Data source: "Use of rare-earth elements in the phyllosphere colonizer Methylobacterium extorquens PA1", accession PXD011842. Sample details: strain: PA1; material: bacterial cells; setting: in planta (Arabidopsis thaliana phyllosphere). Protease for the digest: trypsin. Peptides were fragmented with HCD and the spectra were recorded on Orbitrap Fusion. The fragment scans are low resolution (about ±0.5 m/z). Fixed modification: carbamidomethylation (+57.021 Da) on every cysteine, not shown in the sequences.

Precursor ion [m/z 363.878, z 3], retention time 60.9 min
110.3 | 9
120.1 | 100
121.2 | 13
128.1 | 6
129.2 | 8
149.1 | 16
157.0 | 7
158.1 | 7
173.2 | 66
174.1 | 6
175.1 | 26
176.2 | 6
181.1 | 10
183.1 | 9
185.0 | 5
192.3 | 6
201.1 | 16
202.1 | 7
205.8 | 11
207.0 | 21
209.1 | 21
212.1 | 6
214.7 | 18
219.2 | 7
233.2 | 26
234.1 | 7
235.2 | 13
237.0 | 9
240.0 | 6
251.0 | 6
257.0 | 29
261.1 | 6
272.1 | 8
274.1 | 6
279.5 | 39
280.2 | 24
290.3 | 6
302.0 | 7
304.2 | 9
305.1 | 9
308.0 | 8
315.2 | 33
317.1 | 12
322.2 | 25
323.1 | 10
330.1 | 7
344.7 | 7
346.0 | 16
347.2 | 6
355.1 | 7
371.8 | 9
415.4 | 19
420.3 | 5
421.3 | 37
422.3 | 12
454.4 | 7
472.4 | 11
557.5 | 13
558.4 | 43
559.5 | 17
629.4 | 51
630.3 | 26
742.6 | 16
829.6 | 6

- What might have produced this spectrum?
  - LFSLAHVFR [0.99]

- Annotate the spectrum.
  imm(F) = 120.1, y(5) = 629.4, y(4) = 558.4, y(4)^2 = 279.5, y(3) = 421.3, y(5)^2 = 315.2, y(1) = 175.1, a(2) = 233.2, y(5) isotope = 630.3, y(2) = 322.2, y(7)^2 = 415.4, y(4) isotope = 559.5, y(6) = 742.6, y(3) isotope = 422.3, y(2)-H2O = 304.2, y(6)^2 = 371.8, b(2) = 261.1, y(7) = 829.6

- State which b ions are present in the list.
  b2.